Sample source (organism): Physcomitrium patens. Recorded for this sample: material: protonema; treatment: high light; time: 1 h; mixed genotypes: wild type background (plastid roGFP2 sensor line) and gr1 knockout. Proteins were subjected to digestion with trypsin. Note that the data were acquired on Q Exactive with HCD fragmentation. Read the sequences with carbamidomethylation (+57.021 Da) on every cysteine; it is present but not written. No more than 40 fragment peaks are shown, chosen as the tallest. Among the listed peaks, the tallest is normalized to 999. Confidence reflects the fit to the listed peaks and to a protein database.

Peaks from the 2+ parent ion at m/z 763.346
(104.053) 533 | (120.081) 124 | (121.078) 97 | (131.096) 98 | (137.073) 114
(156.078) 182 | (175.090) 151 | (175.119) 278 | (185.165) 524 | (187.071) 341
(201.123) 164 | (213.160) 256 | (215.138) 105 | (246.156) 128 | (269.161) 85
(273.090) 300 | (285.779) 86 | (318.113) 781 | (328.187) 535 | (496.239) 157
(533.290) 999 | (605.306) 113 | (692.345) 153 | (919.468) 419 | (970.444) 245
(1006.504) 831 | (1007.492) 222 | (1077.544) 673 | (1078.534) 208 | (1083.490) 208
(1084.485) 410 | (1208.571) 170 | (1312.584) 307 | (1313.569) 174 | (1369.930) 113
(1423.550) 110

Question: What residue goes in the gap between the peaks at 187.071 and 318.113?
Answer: The gap amounts to 131.042; the matching residue is methionine (M) at residue mass 131.040.

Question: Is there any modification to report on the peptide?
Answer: No.

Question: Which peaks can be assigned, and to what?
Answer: 175.119 y1 +R, 246.156 y2 +A, 605.306 y5 +EVM, 692.345 y6 +S, 919.468 y9 +GVA, 1006.504 y10 +S, 1077.544 y11 +A, 1208.571 y12 +M, 187.071 b2 +DA, 318.113 b3 +M, 104.053 M immonium

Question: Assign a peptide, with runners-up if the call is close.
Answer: DAMMASGVASEVMAR
Reliability: 0.99

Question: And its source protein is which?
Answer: FAS1 domain-containing protein (LOC112278159, A0A2K1IBX3), residues 42 to 56.

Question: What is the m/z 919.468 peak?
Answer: It is y9 at m/z 919.468: the last 9 residues (GVASEVMAR), charge 1+.